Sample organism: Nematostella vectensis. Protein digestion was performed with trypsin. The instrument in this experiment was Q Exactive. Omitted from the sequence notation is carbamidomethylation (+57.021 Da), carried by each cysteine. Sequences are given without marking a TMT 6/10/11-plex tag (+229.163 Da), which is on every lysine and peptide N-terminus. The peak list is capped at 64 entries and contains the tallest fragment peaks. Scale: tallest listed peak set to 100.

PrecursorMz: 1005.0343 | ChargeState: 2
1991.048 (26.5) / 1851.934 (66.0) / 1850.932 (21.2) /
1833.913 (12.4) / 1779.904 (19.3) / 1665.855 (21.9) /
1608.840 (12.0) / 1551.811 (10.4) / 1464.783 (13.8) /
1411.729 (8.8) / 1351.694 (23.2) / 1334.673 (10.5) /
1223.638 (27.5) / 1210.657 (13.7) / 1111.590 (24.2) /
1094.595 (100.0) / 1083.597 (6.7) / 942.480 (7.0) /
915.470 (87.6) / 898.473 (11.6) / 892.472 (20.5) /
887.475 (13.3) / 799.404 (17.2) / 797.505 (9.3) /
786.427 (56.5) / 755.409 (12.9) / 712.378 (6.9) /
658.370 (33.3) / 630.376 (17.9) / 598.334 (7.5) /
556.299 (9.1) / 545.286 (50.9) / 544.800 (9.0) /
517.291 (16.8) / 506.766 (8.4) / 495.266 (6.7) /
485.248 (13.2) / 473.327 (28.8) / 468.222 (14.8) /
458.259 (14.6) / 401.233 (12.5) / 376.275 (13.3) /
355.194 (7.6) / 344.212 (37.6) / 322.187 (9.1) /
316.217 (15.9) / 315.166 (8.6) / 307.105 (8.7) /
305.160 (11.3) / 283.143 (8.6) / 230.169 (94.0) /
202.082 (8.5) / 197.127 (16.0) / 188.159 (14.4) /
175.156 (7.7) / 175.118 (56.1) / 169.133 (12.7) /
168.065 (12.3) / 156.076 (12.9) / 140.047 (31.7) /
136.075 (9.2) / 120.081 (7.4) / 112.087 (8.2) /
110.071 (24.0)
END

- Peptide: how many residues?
  16 residues.

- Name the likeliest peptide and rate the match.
  NGGSIQEPVVSNIYFR (confidence 99%)

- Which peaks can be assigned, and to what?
  immonium R-NH3 = 112.087, immonium F = 120.081, immonium Y = 136.075, internal PV-CO = 169.133, y1+ = 175.118, internal PV = 197.127, internal SN = 202.082, tag ion = 230.169, y2-NH3+ = 305.160, internal SNI = 315.166, a1+ = 316.217, y2+ = 322.187, b1+ = 344.212, b2+ = 401.233, b3+ = 458.259, y3-NH3+ = 468.222, y3+ = 485.248, a4+ = 517.291, b4+ = 545.286, y4+ = 598.334, a5+ = 630.376, b5+ = 658.370, y5+ = 712.378, b6+ = 786.427, y6+ = 799.404, a7+ = 887.475, y7+ = 898.473, b7+ = 915.470, a9+ = 1083.597, y9+ = 1094.595, b9+ = 1111.590, b10+ = 1210.657, y10+ = 1223.638, y11-NH3+ = 1334.673, y11+ = 1351.694, b12+ = 1411.729, y12+ = 1464.783, y13+ = 1551.811, y14+ = 1608.840, y15+ = 1665.855

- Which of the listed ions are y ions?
  y1, y2, y3, y4, y5, y6, y7, y9, y10, y11, y12, y13, y14 and y15.

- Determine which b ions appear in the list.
  b1, b2, b3, b4, b5, b6, b7, b9, b10 and b12.

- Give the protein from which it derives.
  Uncharacterized protein (NEMVEDRAFT_v1g238573, A7RIM6), residues 224 to 239.